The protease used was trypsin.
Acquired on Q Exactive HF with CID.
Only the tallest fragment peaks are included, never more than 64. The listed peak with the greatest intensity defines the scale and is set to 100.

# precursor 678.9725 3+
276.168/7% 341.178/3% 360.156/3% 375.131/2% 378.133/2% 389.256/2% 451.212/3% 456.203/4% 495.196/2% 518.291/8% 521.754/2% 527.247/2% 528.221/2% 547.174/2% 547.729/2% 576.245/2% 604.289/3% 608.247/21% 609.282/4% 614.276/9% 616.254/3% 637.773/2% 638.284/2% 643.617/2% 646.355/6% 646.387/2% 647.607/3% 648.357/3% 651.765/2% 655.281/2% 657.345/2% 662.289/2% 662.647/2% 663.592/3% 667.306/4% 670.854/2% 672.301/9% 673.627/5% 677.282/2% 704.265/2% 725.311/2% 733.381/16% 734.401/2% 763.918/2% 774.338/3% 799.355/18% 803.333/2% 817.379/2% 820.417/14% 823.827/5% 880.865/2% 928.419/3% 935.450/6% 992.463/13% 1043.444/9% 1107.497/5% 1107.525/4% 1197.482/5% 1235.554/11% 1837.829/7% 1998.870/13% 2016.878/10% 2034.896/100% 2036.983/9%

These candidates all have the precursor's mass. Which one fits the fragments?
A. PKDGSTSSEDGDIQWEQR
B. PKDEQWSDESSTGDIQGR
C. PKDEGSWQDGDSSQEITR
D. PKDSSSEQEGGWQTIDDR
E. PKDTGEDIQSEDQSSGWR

C (PKDEGSWQDGDSSQEITR).

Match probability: 0.99
Matched peaks: 276.168 (y2), 341.178 (b3), 389.256 (y3), 456.203 (b8-NH3²⁺), 518.291 (y4), 527.247 (b5), 608.247 (b11²⁺), 609.282 (y11-H2O²⁺), 614.276 (b6), 646.355 (y5), 651.765 (b12²⁺), 733.381 (y6), 774.338 (y14-H2O²⁺), 820.417 (y7), 823.827 (b15²⁺), 928.419 (b8), 935.450 (y8), 992.463 (y9), 1043.444 (b9), 1107.497 (y10), 1197.482 (b11-H2O), 1235.554 (y11), 2034.896 (precursor)